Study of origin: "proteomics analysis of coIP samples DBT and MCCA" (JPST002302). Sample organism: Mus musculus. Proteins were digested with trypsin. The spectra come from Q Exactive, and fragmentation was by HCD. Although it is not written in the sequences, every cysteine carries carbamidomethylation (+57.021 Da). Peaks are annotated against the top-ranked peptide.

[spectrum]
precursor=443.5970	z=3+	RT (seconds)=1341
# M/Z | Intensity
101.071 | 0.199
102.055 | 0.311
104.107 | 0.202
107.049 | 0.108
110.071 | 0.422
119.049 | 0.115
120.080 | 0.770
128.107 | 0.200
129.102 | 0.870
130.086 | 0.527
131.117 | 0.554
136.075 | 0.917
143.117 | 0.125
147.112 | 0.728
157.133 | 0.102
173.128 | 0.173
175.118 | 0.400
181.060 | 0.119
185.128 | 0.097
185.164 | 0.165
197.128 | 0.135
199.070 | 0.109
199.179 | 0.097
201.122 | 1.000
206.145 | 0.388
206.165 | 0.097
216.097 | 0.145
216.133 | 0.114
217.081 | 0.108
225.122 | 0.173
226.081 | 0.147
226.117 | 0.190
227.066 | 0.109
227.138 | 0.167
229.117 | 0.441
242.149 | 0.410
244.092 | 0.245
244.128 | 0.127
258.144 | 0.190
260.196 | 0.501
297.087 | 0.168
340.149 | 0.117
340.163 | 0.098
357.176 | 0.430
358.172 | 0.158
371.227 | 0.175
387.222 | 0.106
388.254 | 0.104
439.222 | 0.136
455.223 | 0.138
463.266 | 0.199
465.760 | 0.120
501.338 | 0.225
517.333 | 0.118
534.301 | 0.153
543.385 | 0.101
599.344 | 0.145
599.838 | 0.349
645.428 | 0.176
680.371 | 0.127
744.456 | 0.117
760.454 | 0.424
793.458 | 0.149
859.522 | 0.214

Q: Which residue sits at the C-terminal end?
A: It is lysine (K).

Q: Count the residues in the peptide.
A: Residue count: 11.

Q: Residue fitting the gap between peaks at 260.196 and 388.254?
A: The distance between the peaks is 128.058, which fits the residue mass of glutamine (Q), 128.059.

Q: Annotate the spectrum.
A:
147.112,y1
260.196,y2
388.254,y3
501.338,y4
859.522,y7
357.176,b3
129.102,y1-H2O
130.086,y1-NH3
371.227,y3-NH3
599.344,y10-H2O^2
599.838,y10-NH3^2
225.122,b2-H2O
340.149,b3-NH3
101.071,immonium Q
102.055,immonium E

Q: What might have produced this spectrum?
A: IENLEKTLQLK
Posterior probability: 99%

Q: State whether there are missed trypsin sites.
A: Yes, 1: after K6.

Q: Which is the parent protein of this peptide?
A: Centlein (Cntln, A2AM05), residues 531 to 541.

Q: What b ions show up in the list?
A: b3.

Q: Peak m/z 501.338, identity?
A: mz=501.338; ion=y4; description=the last 4 residues (LQLK), charge 1+